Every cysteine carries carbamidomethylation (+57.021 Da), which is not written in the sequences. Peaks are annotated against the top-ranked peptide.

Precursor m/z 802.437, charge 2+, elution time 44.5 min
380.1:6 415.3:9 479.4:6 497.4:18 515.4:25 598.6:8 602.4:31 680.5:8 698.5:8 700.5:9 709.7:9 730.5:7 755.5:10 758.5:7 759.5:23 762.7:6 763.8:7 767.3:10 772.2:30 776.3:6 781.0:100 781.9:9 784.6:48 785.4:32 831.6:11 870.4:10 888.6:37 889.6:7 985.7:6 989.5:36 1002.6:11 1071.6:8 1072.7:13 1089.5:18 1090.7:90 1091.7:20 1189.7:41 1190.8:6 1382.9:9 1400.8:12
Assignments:
515.4 → y5
602.4 → y6 +S
730.5 → y7 +Q
831.6 → y8 +T
888.6 → y9 +G
989.5 → y10 +T
1090.7 → y11 +T
1189.7 → y12 +V
709.7 → y14^2+ +GK(carb)
415.3 → b4
1002.6 → b10
1089.5 → b11 +S
1400.8 → b14 +PTL
700.5 → y14-H2O^2+
698.5 → b7-H2O
755.5 → b8-H2O
985.7 → b10-NH3
1071.6 → b11-H2O
1382.9 → b14-H2O
497.4 → b5-NH3 or y5-H2O
1072.7 → y11-H2O or b11-NH3
889.6 → y9 M+1
1091.7 → y11 M+1
1190.8 → y12 M+1
Leading candidate: SVGK(carb)VTTGTQSPTLGK (confidence 0.70) / (carb)-SVGKVTTGTQSPTLGK (confidence 0.20)
The site of the modification is ambiguous.

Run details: Sample organism: Bacillus subtilis subsp. subtilis str. 168. Recorded for this sample: strain: 168 trp+; material: cells; extract: Lys-C digest; method: LTQ Orbitrap Elite, CID. These are CID spectra. The fragment scans are low resolution (about ±0.5 m/z).